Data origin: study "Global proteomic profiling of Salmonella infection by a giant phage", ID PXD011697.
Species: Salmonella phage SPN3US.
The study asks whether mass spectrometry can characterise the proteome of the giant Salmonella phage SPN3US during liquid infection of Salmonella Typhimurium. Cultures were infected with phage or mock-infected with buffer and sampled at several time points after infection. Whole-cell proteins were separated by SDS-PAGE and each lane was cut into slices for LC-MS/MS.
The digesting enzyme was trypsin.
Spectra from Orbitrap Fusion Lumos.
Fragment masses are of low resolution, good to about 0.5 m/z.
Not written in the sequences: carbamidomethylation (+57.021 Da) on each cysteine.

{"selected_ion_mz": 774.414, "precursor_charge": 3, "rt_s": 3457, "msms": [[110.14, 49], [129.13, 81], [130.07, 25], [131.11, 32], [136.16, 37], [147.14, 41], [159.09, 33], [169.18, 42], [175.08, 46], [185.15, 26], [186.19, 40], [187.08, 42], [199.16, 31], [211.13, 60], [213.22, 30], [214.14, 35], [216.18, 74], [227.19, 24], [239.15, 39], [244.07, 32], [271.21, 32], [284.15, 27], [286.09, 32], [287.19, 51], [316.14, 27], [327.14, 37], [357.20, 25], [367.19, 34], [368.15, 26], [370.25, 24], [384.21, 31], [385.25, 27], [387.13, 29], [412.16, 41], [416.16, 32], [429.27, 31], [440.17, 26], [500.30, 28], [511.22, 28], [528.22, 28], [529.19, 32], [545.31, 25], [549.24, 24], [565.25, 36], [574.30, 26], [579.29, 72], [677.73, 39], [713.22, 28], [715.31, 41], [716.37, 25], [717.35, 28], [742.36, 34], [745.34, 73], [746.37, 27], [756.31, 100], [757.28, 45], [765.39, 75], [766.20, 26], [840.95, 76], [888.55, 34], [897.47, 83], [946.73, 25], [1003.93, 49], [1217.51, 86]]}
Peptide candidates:
1. SAGVNVIIVNHPTNTTEAGISAR (fairly confident)
Modified residues: none | Molecular formula: C98H165N31O34 | Calculated mass: 2320.2135 Da | Backbone bonds with an ion: 10 of 22 | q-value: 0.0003 | Observed mass: 2320.220 Da | Order not shown by the fragments: S1-A2, I8-N10, P12-E17, A18-A22
Marked peaks: 175.08 [y(1)], 574.30 [y(6)], 1217.51 [y(12)], 677.73 [y(13)(2+)], 840.95 [y(16)(2+)], 897.47 [y(17)(2+)], 1003.93 [y(19)(2+)], 159.09 [b(2)], 216.18 [b(3)], 429.27 [b(5)], 528.22 [b(6)], 316.14 [y(3)-17], 511.22 [b(6)-17], 131.11 [a(2)], 500.30 [a(6)], 110.14 [imm H]